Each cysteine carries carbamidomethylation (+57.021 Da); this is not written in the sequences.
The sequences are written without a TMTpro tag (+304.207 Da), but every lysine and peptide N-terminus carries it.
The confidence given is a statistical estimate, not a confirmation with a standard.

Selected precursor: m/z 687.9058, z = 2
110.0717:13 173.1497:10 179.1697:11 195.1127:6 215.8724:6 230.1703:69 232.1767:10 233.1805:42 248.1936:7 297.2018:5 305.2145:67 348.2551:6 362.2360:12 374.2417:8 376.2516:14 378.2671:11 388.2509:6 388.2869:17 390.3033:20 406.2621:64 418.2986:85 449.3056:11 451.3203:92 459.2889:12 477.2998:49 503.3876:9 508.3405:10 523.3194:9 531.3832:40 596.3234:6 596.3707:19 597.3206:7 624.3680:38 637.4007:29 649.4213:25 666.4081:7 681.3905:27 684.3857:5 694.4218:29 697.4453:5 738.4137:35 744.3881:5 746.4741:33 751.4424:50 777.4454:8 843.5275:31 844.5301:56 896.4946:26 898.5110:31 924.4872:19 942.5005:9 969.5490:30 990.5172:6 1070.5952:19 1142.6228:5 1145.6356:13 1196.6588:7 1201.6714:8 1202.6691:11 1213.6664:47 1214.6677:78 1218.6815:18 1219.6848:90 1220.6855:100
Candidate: TAFGGWK - almost certain
PTMs: only the fixed ones
Calculated monoisotopic mass: 1373.7953 Da
Share of listed intensity explained: 39%
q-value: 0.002
Source protein: Alcohol dehydrogenase class-3 (ADH5, P11766)
Protein positions: 317-323
Organism: Homo sapiens
Observed mass: 1373.797 Da
Cleavage: one end was not made by the enzyme
Interpreted peaks: [(305.2145, "whole tag"), (378.2671, "a1"), (406.2621, "b1"), (449.3056, "a2"), (451.3203, "y1"), (459.2889, "b2-H2O"), (477.2998, "b2"), (596.3707, "a3"), (624.3680, "b3"), (637.4007, "y2"), (681.3905, "b4"), (694.4218, "y3"), (738.4137, "b5"), (751.4424, "y4"), (896.4946, "a6"), (898.5110, "y5"), (924.4872, "b6"), (969.5490, "y6")]

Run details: The sample is from Homo sapiens. Conditions of this sample: material: cells; health: childhood B cell precursor acute lymphoblastic leukemia; extract: soluble protein after heat treatment; fraction: 56. The proteins were cleaved with trypsin. Fragment spectra were generated by HCD and measured on Q Exactive HF.